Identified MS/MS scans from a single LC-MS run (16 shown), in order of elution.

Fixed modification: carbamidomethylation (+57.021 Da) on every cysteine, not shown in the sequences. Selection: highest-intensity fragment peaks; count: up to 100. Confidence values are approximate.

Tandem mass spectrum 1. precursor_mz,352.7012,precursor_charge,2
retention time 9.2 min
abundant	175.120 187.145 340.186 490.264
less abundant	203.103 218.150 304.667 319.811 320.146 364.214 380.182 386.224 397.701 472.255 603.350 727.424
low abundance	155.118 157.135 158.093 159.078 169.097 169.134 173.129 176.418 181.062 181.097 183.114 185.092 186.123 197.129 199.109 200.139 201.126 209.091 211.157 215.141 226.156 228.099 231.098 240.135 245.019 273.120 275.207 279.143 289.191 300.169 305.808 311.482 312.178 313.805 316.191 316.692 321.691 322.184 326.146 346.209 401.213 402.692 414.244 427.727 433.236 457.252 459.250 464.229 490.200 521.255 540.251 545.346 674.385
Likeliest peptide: TLGSGAAK - 99%
Theoretical neutral mass: 703.3865 Da
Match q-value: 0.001
Neutral mass: 703.388 Da
Peak identities: 187.15 a2 | 197.13 b2-H2O | 200.14 y2-H2O | 201.13 y2-NH3 | 215.14 b2 | 218.15 y2 | 273.12 internal-GSGA | 289.19 y3 | 346.21 y4 | 433.24 y5 | 472.26 y6-H2O | 490.26 y6 | 603.35 y7

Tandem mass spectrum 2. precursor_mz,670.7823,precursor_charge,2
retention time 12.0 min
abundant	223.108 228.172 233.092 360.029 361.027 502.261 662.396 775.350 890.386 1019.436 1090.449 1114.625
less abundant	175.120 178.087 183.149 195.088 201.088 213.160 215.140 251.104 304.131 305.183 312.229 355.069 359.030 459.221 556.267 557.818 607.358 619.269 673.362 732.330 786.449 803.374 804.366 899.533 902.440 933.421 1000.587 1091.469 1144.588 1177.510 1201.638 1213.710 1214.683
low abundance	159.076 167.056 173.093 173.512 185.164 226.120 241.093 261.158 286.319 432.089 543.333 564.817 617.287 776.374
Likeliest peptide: YSAEDGTDPTER - 99%
Theoretical neutral mass: 1339.5528 Da
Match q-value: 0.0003
Neutral mass: 1339.550 Da
Peak identities: 175.12 y1 | 223.11 a2 | 233.09 b2-H2O | 251.10 b2 | 304.13 b3-H2O | 502.26 y4 | 617.29 y5 | 775.35 y7 | 890.39 y8 | 1019.44 y9 | 1090.45 y10 | 1177.51 y11

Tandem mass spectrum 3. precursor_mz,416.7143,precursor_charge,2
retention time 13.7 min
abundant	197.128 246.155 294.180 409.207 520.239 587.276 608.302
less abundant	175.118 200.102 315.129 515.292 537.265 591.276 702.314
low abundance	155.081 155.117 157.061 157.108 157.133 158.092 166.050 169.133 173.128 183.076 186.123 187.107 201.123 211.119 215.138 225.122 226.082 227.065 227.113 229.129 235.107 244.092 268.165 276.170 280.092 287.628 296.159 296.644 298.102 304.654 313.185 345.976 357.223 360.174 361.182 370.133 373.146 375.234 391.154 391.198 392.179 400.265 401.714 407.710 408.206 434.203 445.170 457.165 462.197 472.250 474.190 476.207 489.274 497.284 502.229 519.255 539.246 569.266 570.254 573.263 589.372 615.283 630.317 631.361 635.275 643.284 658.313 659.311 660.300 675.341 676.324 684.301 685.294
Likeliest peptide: RSIDDAR - 90%
Theoretical neutral mass: 831.4199 Da
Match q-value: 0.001
Neutral mass: 831.414 Da
Peak identities: 157.11 y1-H2O | 158.09 y1-NH3 | 175.12 y1 | 227.11 b2-NH3 | 229.13 y2-NH3 | 246.16 y2 | 357.22 b3 | 361.18 y3 | 407.71 parent-H2O 2+ | 408.21 parent-NH3 2+ | 472.25 b4 | 476.21 y4 | 569.27 b5-H2O | 570.25 b5-NH3 | 587.28 b5 | 630.32 a6 | 658.31 b6 | 676.32 y6

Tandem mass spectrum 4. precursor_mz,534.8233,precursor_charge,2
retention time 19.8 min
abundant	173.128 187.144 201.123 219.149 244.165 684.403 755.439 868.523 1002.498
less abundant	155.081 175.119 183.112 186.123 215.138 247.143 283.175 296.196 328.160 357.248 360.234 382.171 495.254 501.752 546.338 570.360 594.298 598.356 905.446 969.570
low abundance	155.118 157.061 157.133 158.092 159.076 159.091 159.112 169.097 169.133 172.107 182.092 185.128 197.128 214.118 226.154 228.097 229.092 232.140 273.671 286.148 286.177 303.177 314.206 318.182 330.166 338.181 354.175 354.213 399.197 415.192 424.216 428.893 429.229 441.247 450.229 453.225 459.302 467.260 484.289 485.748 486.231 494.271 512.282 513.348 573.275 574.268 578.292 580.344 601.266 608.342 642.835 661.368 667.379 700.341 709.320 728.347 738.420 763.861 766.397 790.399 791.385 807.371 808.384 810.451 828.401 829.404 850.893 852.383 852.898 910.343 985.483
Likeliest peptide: VTIANGGVLPK - 99%
Theoretical neutral mass: 1067.6339 Da
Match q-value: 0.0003
Neutral mass: 1067.632 Da
Peak identities: 173.13 a2 | 183.11 b2-H2O | 201.12 b2 | 214.12 internal-GGV | 226.15 y2-H2O | 229.09 internal-NGG | 244.17 y2 | 286.18 internal-TIA | 296.20 b3-H2O | 314.21 b3 | 328.16 internal-NGGV | 357.25 y3 | 570.36 y6 | 667.38 y7-NH3 | 684.40 y7 | 738.42 y8-NH3 | 755.44 y8 | 868.52 y9 | 969.57 y10

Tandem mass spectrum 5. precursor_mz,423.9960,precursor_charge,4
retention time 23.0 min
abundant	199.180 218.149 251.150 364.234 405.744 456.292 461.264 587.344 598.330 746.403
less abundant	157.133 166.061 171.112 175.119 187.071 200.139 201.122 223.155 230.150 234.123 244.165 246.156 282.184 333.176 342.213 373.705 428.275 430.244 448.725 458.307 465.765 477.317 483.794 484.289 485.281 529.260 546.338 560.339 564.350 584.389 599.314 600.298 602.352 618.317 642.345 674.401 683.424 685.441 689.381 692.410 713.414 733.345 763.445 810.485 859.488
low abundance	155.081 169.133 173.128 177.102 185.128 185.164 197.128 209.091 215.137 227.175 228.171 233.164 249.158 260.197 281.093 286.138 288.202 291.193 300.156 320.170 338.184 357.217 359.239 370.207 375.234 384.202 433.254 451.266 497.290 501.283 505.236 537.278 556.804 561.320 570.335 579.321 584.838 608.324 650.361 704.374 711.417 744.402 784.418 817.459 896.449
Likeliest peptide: LIHISQAALGEVKDAK - 99%
Theoretical neutral mass: 1691.9570 Da
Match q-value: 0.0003
Neutral mass: 1691.955 Da
Peak identities: 199.18 a2 | 200.14 y2-H2O | 201.12 y2-NH3 | 218.15 y2 | 227.18 b2 | 286.14 internal-GEV | 300.16 internal-LGE | 320.17 internal-HIS-H2O | 333.18 y3 | 338.18 internal-HIS | 364.23 b3 | 373.71 y7 2+ | 430.24 y8 2+ | 451.27 internal-IHIS | 465.77 y9 2+ | 477.32 b4 | 501.28 y10 2+ | 546.34 b5-H2O | 556.80 y11-NH3 2+ | 560.34 y5 | 564.35 b5 | 674.40 b6-H2O | 689.38 y6 | 692.41 b6 | 746.40 y7 | 763.45 b7 | 817.46 b8-NH3 | 859.49 y8

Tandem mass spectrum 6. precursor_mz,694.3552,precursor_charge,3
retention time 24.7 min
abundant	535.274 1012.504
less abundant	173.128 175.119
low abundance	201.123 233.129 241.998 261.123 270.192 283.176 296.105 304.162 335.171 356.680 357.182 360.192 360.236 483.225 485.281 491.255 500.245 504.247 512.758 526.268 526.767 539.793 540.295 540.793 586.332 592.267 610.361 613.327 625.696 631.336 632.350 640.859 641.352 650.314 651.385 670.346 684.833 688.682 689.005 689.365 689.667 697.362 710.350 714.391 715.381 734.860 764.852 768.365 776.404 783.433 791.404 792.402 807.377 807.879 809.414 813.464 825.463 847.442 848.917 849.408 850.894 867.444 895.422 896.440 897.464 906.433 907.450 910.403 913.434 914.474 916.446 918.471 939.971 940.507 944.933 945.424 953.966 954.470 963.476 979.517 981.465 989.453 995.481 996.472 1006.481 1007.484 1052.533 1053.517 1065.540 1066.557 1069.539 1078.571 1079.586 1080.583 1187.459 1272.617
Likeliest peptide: LRDDIGINDPYVSYRER - 99%
Theoretical neutral mass: 2080.0338 Da
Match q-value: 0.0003
Neutral mass: 2080.044 Da
Peak identities: 175.12 y1 | 233.13 internal-PY-CO | 261.12 internal-PY | 270.19 b2 | 304.16 y2 | 360.19 internal-PYV | 500.25 b4 | 526.27 y8-H2O 2+ | 535.27 y8 2+ | 613.33 b5 | 670.35 b6 | 688.68 parent-NH3 3+ | 710.35 y5 | 734.86 y12 2+ | 783.43 b7 | 791.40 y13 2+ | 792.40 y6-NH3 | 848.92 y14 2+ | 906.43 y15 2+ | 953.97 b16 2+ | 954.47 y7-H2O | 995.48 b9-NH3 | 1012.50 b9 | 1069.54 y8 | 1272.62 b11

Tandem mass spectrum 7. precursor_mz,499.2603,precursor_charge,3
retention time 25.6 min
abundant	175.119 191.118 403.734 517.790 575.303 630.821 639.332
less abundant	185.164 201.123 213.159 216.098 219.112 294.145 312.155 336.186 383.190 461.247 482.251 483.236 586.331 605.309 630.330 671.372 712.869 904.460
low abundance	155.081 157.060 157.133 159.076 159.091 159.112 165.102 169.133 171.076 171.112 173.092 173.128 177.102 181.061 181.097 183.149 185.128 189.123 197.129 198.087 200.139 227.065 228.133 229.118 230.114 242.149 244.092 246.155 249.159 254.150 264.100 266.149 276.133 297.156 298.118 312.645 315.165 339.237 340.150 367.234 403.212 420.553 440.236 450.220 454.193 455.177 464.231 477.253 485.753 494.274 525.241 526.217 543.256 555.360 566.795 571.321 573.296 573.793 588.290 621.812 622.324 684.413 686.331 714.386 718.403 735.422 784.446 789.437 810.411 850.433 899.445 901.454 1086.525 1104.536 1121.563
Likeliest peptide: AFQDLDALQYRR - 99%
Theoretical neutral mass: 1494.7579 Da
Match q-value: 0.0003
Neutral mass: 1494.759 Da
Peak identities: 157.13 internal-AL-CO | 175.12 y1 | 185.13 internal-AL | 191.12 a2 | 201.12 internal-DL-CO | 216.10 internal-QD-CO | 219.11 b2 | 229.12 internal-DL | 242.15 internal-LQ | 244.09 internal-QD | 276.13 internal-FQ | 403.73 y6 2+ | 461.25 y7 2+ | 477.25 y3-NH3 | 517.79 y8 2+ | 566.80 y9-NH3 2+ | 575.30 y9 2+ | 605.31 y4-NH3 | 630.33 y10-H2O 2+ | 630.82 y10-NH3 2+ | 639.33 y10 2+ | 712.87 y11 2+ | 718.40 y5-NH3 | 735.42 y5 | 789.44 y6-NH3 | 904.46 y7-NH3

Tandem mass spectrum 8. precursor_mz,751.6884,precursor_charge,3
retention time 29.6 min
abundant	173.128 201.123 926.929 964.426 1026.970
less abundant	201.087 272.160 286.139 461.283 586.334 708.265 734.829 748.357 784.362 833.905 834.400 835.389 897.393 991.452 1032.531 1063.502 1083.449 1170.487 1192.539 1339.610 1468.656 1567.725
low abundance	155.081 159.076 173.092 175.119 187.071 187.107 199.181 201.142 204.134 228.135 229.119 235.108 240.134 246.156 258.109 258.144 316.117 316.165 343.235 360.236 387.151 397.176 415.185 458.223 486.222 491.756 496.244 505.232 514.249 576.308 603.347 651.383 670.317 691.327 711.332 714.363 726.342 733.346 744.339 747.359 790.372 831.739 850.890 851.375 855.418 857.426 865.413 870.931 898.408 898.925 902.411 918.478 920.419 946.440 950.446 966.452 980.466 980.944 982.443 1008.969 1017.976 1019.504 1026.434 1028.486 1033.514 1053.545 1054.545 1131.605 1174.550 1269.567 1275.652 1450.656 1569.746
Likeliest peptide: SLAEGEVVEFEVESGDDGRTK - 99%
Theoretical neutral mass: 2252.0445 Da
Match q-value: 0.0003
Neutral mass: 2252.043 Da
Peak identities: 159.08 internal-EG-CO | 173.09 internal-AE-CO | 173.13 a2 | 187.07 internal-EG | 201.09 internal-AE | 201.12 b2 | 229.12 internal-EV | 258.11 internal-AEG | 272.16 b3 | 286.14 internal-GEV | 387.15 internal-AEGE | 458.22 b5 | 461.28 y4 | 505.23 internal-VEFE | 576.31 y5 | 734.83 y13 2+ | 748.36 y7 | 784.36 y14 2+ | 833.91 y15 2+ | 834.40 y15 2+ isotope | 835.39 y8 | 926.93 y17 2+ | 964.43 y9 | 982.44 y18-H2O 2+ | 991.45 y18 2+ | 1026.97 y19 2+ | 1063.50 y10 | 1192.54 y11 | 1339.61 y12 | 1468.66 y13 | 1567.73 y14
Likely interfering peptide: FSVSGEGEGDATYGK (2+, m/z 752.33): 204.13 y2 | 235.11 b2 | 711.33 y7 | 897.39 y9 | 1026.43 y10 | 1170.49 y12

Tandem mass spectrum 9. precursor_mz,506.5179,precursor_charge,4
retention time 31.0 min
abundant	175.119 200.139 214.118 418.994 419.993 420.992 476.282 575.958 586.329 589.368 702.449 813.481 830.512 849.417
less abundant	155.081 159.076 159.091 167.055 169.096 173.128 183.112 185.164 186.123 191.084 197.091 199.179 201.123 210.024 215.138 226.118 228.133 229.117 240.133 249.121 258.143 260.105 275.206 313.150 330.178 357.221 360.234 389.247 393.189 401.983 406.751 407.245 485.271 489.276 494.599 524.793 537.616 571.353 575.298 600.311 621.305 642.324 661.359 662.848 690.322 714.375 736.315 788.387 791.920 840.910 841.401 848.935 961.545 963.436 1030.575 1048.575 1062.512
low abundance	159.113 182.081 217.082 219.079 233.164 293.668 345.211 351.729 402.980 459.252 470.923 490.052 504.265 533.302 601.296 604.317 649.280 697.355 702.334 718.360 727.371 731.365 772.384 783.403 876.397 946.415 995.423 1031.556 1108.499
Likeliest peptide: VNLDKEFESMQLLSNKK - 99%
Theoretical neutral mass: 2022.0456 Da
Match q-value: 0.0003
Neutral mass: 2022.042 Da
Peak identities: 186.12 a2 | 197.09 b2-NH3 | 214.12 b2 | 275.21 y2 | 330.18 internal-SNK | 351.73 y6 2+ | 389.25 y3 | 406.75 y7-H2O 2+ | 407.25 y7-NH3 2+ | 459.25 y4-NH3 | 476.28 y4 | 524.79 y9 2+ | 571.35 y5-H2O | 589.37 y5 | 662.85 y11 2+ | 702.45 y6 | 718.36 y12-H2O 2+ | 727.37 y12 2+ | 813.48 y7-NH3 | 830.51 y7 | 848.94 y14 2+ | 961.55 y8 | 1030.58 y9-H2O | 1031.56 y9-NH3 | 1048.58 y9 | 1062.51 b9

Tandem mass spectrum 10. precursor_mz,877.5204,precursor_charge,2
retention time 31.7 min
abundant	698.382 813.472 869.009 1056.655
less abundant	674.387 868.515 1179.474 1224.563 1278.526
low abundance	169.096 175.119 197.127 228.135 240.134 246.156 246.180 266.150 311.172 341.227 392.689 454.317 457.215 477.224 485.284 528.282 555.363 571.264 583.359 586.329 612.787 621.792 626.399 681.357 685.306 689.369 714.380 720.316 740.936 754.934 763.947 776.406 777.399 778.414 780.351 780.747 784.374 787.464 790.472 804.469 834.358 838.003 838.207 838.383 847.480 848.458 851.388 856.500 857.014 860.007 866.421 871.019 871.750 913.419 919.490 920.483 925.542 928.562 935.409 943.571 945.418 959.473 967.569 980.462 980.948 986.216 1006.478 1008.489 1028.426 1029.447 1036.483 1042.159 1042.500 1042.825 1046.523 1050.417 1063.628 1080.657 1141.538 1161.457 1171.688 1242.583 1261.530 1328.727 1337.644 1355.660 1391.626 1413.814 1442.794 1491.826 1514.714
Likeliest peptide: ALRLEDLRIPPAYVK - 99%
Theoretical neutral mass: 1753.0250 Da
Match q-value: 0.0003
Neutral mass: 1753.026 Da
Peak identities: 169.10 internal-PA | 246.18 y2 | 266.15 internal-PPA | 341.23 b3 | 454.32 b4 | 528.28 internal-PPAYV | 555.36 a5 | 583.36 b5 | 674.39 y6 | 681.36 b6-NH3 | 698.38 b6 | 754.93 b13 2+ | 787.46 y7 | 804.47 b14 2+ | 868.52 parent-H2O 2+ | 869.01 parent-NH3 2+ | 943.57 y8 | 967.57 b8 | 1056.66 y9 | 1063.63 b9-NH3 | 1080.66 b9 | 1171.69 y10 | 1413.81 y12 | 1491.83 b13-NH3

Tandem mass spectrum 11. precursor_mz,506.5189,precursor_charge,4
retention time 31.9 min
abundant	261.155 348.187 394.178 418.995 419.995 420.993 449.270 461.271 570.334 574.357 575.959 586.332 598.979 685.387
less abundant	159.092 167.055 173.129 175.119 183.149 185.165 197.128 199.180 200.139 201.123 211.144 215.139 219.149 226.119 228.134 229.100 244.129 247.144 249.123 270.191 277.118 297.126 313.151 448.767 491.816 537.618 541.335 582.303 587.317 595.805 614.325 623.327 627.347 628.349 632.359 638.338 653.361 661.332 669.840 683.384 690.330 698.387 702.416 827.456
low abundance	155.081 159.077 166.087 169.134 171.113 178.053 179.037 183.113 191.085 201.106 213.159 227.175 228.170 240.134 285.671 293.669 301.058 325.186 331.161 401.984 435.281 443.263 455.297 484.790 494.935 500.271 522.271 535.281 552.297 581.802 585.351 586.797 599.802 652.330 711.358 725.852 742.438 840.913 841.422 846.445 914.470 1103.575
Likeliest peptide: KVNLDKEFESMQLLSNK - 99%
Theoretical neutral mass: 2022.0456 Da
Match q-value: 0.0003
Neutral mass: 2022.046 Da
Peak identities: 166.09 y3-NH3 2+ | 211.14 b2-NH3 | 219.15 b4-H2O 2+ | 228.17 b2 | 244.13 y2-NH3 | 261.16 y2 | 285.67 b5 2+ | 325.19 b3-NH3 | 331.16 y3-NH3 | 348.19 y3 | 443.26 y4-H2O | 455.30 b4 | 461.27 y4 | 552.30 b9 2+ | 570.33 b5 | 574.36 y5 | 586.80 b10-H2O 2+ | 595.81 b10 2+ | 652.33 b11-H2O 2+ | 661.33 b11 2+ | 685.39 y6-NH3 | 702.42 y6 | 827.46 b7 | 841.42 y14 2+ | 1103.58 b9

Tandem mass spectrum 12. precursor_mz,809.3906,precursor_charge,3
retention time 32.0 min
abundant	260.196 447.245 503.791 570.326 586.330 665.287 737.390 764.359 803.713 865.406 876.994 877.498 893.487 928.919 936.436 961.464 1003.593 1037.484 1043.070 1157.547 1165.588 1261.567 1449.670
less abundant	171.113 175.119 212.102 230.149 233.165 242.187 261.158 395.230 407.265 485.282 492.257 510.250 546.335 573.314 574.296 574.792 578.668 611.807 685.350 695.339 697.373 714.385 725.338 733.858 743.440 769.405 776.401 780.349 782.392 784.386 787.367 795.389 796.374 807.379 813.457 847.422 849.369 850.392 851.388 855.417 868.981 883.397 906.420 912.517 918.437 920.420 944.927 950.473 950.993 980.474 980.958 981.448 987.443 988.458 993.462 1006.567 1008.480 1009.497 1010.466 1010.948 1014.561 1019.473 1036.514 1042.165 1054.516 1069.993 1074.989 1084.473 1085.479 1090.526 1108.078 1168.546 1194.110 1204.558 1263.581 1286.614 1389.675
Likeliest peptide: YRTEDVTATKGNEFEDYFLK - 99%
Theoretical neutral mass: 2425.1438 Da
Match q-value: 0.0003
Neutral mass: 2425.150 Da
Peak identities: 242.19 y2-H2O | 260.20 y2 | 407.27 y3 | 510.25 b9-H2O 2+ | 570.33 y4 | 574.30 b10-H2O 2+ | 574.79 b10-NH3 2+ | 611.81 b11 2+ | 665.29 b5 | 685.35 y5 | 695.34 y11 2+ | 764.36 b6 | 796.37 y6-H2O | 803.71 parent-NH3 3+ | 865.41 b7 | 918.44 b8-H2O | 920.42 b16-NH3 2+ | 928.92 b16 2+ | 936.44 b8 | 961.46 y7 | 1009.50 a9 | 1010.47 b17 2+ | 1019.47 b9-H2O | 1037.48 b9 | 1074.99 b18-H2O 2+ | 1090.53 y8 | 1165.59 b10 | 1204.56 y9 | 1261.57 y10 | 1389.68 y11

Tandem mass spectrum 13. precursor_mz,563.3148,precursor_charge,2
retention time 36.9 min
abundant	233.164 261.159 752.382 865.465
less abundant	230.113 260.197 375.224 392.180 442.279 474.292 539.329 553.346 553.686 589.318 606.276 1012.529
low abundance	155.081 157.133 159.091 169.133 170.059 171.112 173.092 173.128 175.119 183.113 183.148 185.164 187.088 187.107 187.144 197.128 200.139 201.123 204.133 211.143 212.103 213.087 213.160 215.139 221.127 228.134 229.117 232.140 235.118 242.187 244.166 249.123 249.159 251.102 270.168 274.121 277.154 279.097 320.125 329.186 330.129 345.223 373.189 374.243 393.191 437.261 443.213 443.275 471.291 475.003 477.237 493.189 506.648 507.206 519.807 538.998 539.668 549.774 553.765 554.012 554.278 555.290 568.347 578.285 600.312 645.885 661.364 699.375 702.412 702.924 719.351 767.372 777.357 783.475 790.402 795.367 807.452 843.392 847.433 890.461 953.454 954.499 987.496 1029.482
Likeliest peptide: LFLYDVDLK - 99%
Theoretical neutral mass: 1124.6118 Da
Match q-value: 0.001
Neutral mass: 1124.615 Da
Peak identities: 201.12 internal-DL-CO | 229.12 internal-DL | 233.16 a2 | 242.19 y2-H2O | 249.16 internal-LY-CO | 251.10 internal-YD-CO | 260.20 y2 | 261.16 b2 | 277.15 internal-LY | 279.10 internal-YD | 330.13 internal-DVD | 374.24 b3 | 375.22 y3 | 392.18 internal-LYD | 443.21 internal-DVDL | 474.29 y4 | 493.19 internal-YDVD | 589.32 y5 | 752.38 y6 | 865.47 y7 | 1012.53 y8

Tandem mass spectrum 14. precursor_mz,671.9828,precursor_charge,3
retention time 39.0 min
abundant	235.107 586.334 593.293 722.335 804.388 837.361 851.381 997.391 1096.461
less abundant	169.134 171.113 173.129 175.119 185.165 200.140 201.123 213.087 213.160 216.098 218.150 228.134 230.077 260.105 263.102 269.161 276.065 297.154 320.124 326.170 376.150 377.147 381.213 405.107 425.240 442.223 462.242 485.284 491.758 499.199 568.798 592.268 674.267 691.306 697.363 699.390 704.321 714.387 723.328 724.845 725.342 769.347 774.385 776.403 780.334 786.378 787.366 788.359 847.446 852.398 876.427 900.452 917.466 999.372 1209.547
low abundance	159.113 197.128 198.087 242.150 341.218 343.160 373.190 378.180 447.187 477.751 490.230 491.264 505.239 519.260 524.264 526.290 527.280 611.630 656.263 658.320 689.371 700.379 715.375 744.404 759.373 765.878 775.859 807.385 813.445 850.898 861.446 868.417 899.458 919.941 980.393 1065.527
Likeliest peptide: DFGFVSFDTHEAAVICAK - 90%
Theoretical neutral mass: 2012.9302 Da
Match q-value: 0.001
Neutral mass: 2012.927 Da
Peak identities: 200.14 y2-H2O | 201.12 y2-NH3 | 218.15 y2 | 235.11 a2 | 263.10 b2 | 320.12 b3 | 378.18 y3 | 491.26 y4 | 715.38 y7-NH3 | 724.85 y13 2+ | 725.34 y13 2+ isotope | 774.39 y14 2+ | 861.45 y8 | 876.43 y16 2+
Likely interfering peptide: AGSVFDNILVCDEPDYAK (3+, m/z 671.65): 216.10 b3 | 381.21 y3 | 593.29 y5 | 691.31 b7 | 722.34 y6 | 804.39 b8 | 837.36 y7 | 917.47 b9 | 997.39 y8 | 1096.46 y9 | 1209.55 y10

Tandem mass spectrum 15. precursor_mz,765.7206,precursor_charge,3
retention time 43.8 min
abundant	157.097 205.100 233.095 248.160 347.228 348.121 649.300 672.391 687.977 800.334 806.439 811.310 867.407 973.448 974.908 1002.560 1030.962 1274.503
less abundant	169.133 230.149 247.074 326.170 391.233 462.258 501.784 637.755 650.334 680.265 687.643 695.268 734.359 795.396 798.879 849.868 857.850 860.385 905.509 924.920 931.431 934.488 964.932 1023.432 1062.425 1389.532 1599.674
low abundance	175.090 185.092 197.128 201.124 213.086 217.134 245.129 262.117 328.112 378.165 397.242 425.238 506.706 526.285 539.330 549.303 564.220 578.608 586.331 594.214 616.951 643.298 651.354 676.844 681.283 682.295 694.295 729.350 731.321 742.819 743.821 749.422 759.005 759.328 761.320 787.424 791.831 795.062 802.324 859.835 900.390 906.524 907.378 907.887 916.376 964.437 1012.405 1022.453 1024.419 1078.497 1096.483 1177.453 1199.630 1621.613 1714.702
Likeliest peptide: MAGPFQEVAFNTPVGVTSAPFK - 90%
Theoretical neutral mass: 2294.1405 Da
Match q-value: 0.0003
Neutral mass: 2294.140 Da
Peak identities: 175.09 a2 | 391.23 y3 | 501.78 y10 2+ | 549.30 y5 | 749.42 y7 | 761.32 b7 | 806.44 y8 | 905.51 y9 | 931.43 b9 | 1002.56 y10 | 1078.50 b10 | 1199.63 y12-H2O

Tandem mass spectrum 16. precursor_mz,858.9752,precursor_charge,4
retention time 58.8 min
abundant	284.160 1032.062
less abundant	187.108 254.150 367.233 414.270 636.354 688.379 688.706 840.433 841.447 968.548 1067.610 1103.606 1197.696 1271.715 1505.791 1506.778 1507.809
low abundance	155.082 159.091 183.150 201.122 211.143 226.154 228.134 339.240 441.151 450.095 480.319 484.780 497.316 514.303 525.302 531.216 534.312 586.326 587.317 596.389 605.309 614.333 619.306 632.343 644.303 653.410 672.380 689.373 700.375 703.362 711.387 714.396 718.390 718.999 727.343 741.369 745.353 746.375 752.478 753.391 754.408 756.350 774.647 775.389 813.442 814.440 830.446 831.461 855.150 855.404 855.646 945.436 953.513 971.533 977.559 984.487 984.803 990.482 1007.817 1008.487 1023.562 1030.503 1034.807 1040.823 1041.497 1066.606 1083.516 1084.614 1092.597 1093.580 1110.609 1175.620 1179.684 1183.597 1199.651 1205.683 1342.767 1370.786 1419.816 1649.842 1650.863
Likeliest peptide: RLVQVGVTDVFGVPGDFNLTLLDHLIAEPGLK - 90%
Theoretical neutral mass: 3431.8817 Da
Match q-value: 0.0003
Neutral mass: 3431.872 Da
Peak identities: 254.15 internal-GVP | 414.27 y4 | 484.78 b9 2+ | 497.32 b4 | 525.30 y5-H2O | 531.22 internal-PGDFN | 534.31 b10 2+ | 596.39 b5 | 636.35 b12 2+ | 644.30 internal-PGDFNL | 653.41 b6 | 688.38 y19 3+ | 752.48 b7 | 754.41 b15-NH3 2+ | 968.55 b9 | 977.56 y9 | 1023.56 y19-NH3 2+ | 1032.06 y19 2+ | 1067.61 b10 | 1092.60 y10 | 1205.68 y11 | 1271.72 b12 | 1370.79 b13 | 1419.82 y13 | 1507.81 b15-NH3

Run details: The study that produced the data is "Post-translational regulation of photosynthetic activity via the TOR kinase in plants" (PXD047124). Sample: Nicotiana benthamiana. The study asks how TOR kinase regulates the chloroplast ppGpp synthase RSH3. Proteomic runs in Nicotiana benthamiana leaves test proximity labelling of proteins by TurboID-LST8 against a TurboID-YFP control (with or without co-expressed RSH3-GFP, 30 min or 2 h biotin). They also map phosphosites on immunoprecipitated RSH3 N-terminal region-GFP after TOR inhibition with AZD-8055 or a mock control. Experimental condition: material: leaf; treatment: vehicle (DMSO). The peptides result from digestion with trypsin. Fragment spectra were generated by HCD and measured on Q Exactive.